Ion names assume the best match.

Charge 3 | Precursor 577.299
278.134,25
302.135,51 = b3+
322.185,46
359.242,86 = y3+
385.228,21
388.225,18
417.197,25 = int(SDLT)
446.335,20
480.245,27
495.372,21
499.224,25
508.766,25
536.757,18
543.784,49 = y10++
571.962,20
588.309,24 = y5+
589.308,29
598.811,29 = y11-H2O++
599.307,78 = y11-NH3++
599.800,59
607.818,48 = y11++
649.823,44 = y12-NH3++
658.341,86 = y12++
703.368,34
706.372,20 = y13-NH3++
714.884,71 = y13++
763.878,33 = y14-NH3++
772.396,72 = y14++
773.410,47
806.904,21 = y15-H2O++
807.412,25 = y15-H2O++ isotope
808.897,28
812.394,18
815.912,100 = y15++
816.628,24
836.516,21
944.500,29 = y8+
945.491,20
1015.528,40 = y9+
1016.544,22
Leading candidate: VSDLTQAANKNNDALR
P(correct): 99%
PTMs: none | Formula: C70H120N24O27 | Calculated monoisotopic mass: 1728.8755 Da | Intensity explained: 62% | Bond coverage: 10 of 15 | Taxon: Ovis aries | Measured neutral mass: 1728.875 Da | Stretches of unproven order: N9-N11, N12-D13, A14-R16

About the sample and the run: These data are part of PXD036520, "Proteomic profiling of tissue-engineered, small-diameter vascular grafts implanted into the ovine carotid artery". The specimen is from Ovis aries. Protein digestion was performed with trypsin. The instrument was timsTOF Pro.